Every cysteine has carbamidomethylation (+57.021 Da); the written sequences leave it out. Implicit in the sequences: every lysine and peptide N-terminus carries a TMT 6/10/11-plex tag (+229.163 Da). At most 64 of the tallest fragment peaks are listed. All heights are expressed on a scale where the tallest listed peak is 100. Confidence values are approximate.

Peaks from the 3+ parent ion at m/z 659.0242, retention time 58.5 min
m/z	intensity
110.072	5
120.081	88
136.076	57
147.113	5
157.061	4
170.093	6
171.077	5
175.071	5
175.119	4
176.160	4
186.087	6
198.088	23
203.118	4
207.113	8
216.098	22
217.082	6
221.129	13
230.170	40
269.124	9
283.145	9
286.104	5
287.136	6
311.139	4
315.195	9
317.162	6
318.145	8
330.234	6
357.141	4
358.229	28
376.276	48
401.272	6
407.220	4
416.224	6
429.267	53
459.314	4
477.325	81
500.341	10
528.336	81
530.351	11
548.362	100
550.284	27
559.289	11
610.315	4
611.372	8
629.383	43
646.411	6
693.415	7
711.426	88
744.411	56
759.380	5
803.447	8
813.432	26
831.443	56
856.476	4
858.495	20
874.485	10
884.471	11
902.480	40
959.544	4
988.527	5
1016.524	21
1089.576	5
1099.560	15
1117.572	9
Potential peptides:
- QAVTN[+0.9840]SANTFYATK (secure)
Molecular formula: C82[13C]8H141N19[15N]2O28; Calculated mass: 1974.0464 Da; Precursor error: +2.2 ppm; From protein: Heat shock 70 kDa protein cognate 5 (Hsc70-5, P29845); Residues: 107-120; Protein's organism: Drosophila melanogaster; Stretches of unproven order: none
Peak assignments:
mz,ion
548.362,y3
120.081,immonium F
711.426,y4
477.325,y2
528.336,b3
136.076,immonium Y
831.443,b6
744.411,b5
429.267,b2
376.276,y1
629.383,b4
902.480,b7
230.170,tag ion
358.229,b1
813.432,b6-18
198.088,int(NT-18)
216.098,int(NT)
1016.524,b8
858.495,y5
1099.560,b9-18
884.471,b7-18
530.351,y3-18
500.341,a3
874.485,a7
269.124,int(ANT-18)
1117.572,b9
283.145,int(FY-28)
803.447,a6
611.372,b4-18
693.415,y4-18
287.136,int(ANT)
330.234,a1
401.272,a2
186.087,int(AN)
217.082,int(TN[+0.9840])
988.527,a8
1089.576,a9
459.314,y2-18
311.139,int(FY)
959.544,y6

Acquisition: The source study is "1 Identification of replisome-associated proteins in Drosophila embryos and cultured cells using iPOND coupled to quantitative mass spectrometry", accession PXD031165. Organism(s): Drosophila melanogaster. The sample was digested using trypsin. The method of fragmentation was HCD.